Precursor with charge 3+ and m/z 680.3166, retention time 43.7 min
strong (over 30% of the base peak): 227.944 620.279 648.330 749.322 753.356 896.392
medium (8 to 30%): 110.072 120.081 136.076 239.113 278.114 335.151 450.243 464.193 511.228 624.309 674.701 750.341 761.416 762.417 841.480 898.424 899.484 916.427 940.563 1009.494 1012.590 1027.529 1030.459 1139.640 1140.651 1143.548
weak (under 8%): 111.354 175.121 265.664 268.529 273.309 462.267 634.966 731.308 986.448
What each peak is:
ion	m/z
y7	896.392
y5	620.279
y6	749.322
b7	753.356
imm. H	110.072
b9	1030.459
imm. Y	136.076
imm. F	120.081
b8	916.427
internal YN	278.114
y2	335.151
b6	624.309
y3	464.193
y8	1009.494
b2	239.113
b10	1143.548
b5	511.228
y6-H2O	731.308
y1	175.121
Call: THNSALEYNIFEGVEC[Carbamidomethyl]R, 0.99
Precursor mass error: +3.2 ppm; Intensity explained: 54%; Backbone bonds with an ion: 12 of 16; Residues the ladder does not order: T1-H2, N3-A5, G13-V14
Probable co-eluting peptide: ETRLVLEVAQHLGESTVR, 3+, precursor 679.71. Ions: y4 462.267, y6 648.330, y7 761.416, b7 841.480, b10 1139.640

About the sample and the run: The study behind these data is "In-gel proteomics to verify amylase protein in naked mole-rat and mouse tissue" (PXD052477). Species listed for the study: Mus musculus and Heterocephalus glaber. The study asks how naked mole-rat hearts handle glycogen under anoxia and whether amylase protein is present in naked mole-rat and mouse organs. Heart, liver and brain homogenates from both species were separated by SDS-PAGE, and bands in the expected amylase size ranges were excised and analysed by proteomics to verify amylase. Conditions of this sample: extract: in-gel tryptic digest. Cleaved with trypsin. Recorded with HCD fragmentation (instrument: Orbitrap Exploris 480).